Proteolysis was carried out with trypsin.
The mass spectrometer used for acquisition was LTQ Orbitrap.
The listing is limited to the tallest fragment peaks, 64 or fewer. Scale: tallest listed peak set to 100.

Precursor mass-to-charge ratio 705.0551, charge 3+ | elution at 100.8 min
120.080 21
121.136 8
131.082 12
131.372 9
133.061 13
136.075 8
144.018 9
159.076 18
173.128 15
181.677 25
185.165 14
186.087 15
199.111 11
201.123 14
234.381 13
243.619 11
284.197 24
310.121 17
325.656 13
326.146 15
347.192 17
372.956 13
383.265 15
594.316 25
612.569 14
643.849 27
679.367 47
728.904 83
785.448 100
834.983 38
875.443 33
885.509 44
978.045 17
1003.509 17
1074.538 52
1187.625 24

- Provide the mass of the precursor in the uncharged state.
  2112.143 Da, the result of (m/z minus 1.00728) times 3.

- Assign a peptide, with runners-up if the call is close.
  GTGQTVIVAVLAQGEKVDEAK
ID confidence: firm

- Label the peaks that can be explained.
  - 785.448: y15^2
- 728.904: y14^2
- 1074.538: y10
- 679.367: y13^2
- 885.509: y17^2
- 834.983: y16^2
- 875.443: y8
- 643.849: y12^2
- 594.316: y11^2
- 1187.625: y11
- 284.197: int IVA
- 159.076: b2
- 347.192: y3
- 1003.509: y9
- 978.045: y19^2
- 383.265: int VIVA
- 186.087: int GQ
- 326.146: b4-18
- 201.123: y2-17
- 131.082: a2